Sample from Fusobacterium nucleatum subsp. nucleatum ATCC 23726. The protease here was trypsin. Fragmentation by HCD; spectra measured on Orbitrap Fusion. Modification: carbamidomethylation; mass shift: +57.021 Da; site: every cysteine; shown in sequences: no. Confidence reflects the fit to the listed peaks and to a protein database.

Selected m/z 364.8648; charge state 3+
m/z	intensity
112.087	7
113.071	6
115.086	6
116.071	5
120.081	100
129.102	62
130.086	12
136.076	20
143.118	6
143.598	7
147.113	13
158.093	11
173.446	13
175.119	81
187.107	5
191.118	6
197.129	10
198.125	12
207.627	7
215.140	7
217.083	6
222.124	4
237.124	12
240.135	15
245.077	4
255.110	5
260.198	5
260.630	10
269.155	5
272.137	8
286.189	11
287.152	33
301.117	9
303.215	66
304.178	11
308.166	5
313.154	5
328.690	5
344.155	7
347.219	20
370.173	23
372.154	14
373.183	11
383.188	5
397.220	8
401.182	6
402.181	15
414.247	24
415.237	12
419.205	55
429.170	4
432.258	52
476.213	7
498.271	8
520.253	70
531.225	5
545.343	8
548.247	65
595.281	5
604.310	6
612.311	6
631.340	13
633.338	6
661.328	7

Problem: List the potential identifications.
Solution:
* FRDELEKR (99%)

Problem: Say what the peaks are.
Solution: 175.12 = y1 +R, 303.22 = y2 +K, 432.26 = y3 +E, 545.34 = y4 +L, 304.18 = b2 +FR, 419.21 = b3 +D, 548.25 = b4 +E, 661.33 = b5 +L, 158.09 = y1-NH3, 286.19 = y2-NH3, 143.60 = y2-NH3²⁺, 414.25 = y3-H2O, 207.63 = y3-H2O²⁺, 328.69 = y5-H2O²⁺, 287.15 = b2-NH3, 402.18 = b3-NH3, 531.23 = b4-NH3, 520.25 = a4, 633.34 = a5, 217.08 = internal DE-CO, 245.08 = internal DE, 272.14 = internal RD, 401.18 = internal RDE, 112.09 = imm. R-NH3, 120.08 = imm. F

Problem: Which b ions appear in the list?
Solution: b2, b3, b4 and b5.

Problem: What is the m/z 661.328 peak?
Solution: mz=661.328; ion=b5; description=the first 5 residues (FRDEL), charge 1+